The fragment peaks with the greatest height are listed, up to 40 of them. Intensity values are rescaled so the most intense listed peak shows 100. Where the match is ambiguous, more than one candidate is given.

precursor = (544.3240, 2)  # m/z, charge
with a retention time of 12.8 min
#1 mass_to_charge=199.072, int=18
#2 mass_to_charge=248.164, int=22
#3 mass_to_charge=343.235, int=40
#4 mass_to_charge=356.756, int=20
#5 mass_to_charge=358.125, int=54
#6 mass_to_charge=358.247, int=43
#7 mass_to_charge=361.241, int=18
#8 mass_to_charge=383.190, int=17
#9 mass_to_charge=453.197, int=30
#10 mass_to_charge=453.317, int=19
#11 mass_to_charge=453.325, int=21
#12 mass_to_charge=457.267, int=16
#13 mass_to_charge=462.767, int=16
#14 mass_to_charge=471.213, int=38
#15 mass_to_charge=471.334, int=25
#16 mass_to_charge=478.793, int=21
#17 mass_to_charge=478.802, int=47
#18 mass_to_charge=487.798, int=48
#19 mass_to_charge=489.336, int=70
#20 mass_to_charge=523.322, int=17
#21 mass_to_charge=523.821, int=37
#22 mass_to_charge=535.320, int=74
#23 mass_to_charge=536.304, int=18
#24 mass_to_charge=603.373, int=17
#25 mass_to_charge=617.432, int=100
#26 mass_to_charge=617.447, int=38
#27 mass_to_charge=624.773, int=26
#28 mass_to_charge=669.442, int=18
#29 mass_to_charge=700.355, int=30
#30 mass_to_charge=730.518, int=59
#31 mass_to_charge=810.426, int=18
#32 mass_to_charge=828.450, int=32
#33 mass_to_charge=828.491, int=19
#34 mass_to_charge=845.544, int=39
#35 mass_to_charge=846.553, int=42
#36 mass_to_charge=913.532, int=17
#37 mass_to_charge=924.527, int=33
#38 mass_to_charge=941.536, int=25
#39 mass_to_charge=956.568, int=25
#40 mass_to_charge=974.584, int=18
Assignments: 489.336 y4, 617.432 y5, 730.518 y6, 845.544 y7, 974.584 y8, 487.798 y8^2, 358.125 b3, 471.213 b4, 700.355 b6, 828.450 b7, 941.536 b8, 471.334 y4-H2O, 356.756 y6-H2O^2, 956.568 y8-H2O, 478.793 y8-H2O^2, 453.197 b4-H2O, 810.426 b7-H2O, 913.532 a8, 535.320 prec-H2O^2, 343.235 int(IKT), 358.247 int(KTK), 846.553 y7 M+1
Top hit: [Acetyl]-AEDIKTKIK
Probability: 0.99
PTMs: acetylation on the N-terminus | Theoretical neutral mass: 1086.6285 Da | Error: +4.6 ppm | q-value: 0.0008 | Organism: Mus musculus | Neutral mass: 1086.633 Da

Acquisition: Biological source: Mus musculus. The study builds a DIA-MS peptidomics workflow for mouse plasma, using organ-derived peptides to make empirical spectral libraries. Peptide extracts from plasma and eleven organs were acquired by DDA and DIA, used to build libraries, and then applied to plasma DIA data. The sample: material: liver; extract: endogenous peptide extract. There was no protease digestion in this experiment. Acquisition was done on timsTOF HT.